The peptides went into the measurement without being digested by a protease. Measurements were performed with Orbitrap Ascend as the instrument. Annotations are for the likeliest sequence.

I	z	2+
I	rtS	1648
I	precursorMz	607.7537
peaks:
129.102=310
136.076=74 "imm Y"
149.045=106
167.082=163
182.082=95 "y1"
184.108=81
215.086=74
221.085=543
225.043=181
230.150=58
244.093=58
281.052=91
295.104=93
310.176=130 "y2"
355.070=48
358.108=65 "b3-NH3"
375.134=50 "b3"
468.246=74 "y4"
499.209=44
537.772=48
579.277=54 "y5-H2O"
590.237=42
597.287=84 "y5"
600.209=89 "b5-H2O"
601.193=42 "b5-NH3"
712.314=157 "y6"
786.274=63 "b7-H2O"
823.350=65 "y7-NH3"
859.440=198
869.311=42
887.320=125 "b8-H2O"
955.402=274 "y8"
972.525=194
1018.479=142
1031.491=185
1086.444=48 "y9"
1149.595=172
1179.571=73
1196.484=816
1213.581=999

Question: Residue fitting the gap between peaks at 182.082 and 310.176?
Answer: Gap of 128.094 observed, consistent with residue mass 128.095 for lysine (K).

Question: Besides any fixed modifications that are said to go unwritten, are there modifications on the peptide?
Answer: No, nothing to report.

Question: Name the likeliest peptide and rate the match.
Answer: QMDQDEGTKY, high

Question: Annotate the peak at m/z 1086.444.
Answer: The ion observed at m/z 1086.444 is y9. It represents the last 9 residues (MDQDEGTKY), charge 1+.